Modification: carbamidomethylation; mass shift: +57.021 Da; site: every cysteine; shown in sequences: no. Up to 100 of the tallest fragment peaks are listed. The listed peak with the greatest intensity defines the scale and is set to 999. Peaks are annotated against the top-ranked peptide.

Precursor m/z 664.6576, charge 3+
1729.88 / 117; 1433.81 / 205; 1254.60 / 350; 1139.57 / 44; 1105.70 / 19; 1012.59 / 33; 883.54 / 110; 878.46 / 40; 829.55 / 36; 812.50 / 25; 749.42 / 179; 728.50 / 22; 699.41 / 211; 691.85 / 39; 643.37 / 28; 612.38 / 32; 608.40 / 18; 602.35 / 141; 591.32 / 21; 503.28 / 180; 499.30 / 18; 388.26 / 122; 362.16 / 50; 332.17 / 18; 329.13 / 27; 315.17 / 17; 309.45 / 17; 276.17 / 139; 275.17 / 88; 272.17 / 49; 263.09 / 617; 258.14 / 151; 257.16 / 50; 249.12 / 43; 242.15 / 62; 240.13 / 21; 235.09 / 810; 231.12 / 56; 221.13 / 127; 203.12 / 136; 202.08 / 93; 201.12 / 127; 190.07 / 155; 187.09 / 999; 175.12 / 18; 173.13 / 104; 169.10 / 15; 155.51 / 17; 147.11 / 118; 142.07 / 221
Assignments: 147.11 -> y1, 275.17 -> y2, 388.26 -> y3, 503.28 -> y4, 602.35 -> y5, 749.42 -> y6, 878.46 -> y7, 1139.57 -> y9, 1254.60 -> y10, 691.85 -> y11²⁺, 1729.88 -> y14, 263.09 -> b2, 362.16 -> b3, 257.16 -> y2-H2O, 258.14 -> y2-NH3, 235.09 -> a2, 173.13 -> int VT-CO, 201.12 -> int VT, 203.12 -> int MV-CO, 221.13 -> int TF-CO, 231.12 -> int MV, 242.15 -> int LQ, 249.12 -> int TF, 276.17 -> int FK, 332.17 -> int MVT
Likeliest peptide: MMVTFKDFNEFVDLQK - very strong
Mods: none
Theoretical neutral mass: 1990.9533 Da
Precursor mass error: -1.1 ppm
Matched intensity: 62%
Cleavages seen: 12 of 15
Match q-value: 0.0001
Source protein: Putative isocitrate lyase /carboxyphosphonoenolpyruvate phosphonomutase (NVIE_004460, A0A060HM36)
Species: Nitrososphaera viennensis
Residues the ladder does not order: T4-F5, F8-N9

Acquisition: Derived from Nitrososphaera viennensis EN76. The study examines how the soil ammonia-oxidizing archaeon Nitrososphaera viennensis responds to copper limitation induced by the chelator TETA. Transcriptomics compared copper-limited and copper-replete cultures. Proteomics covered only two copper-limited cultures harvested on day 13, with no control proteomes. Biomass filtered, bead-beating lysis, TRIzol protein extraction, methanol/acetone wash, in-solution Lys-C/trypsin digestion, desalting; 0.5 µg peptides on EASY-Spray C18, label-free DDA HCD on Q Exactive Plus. Conditions of this sample: strain: EN76; material: cells; treatment: copper limitation (TETA chelator); time: 13 days; extract: TRIzol protein extract. Proteolytic enzyme: trypsin. Measurements were performed with Q Exactive Plus as the instrument. Multiply charged fragments may be listed at their singly charged m/z, since the data were charge-deconvoluted.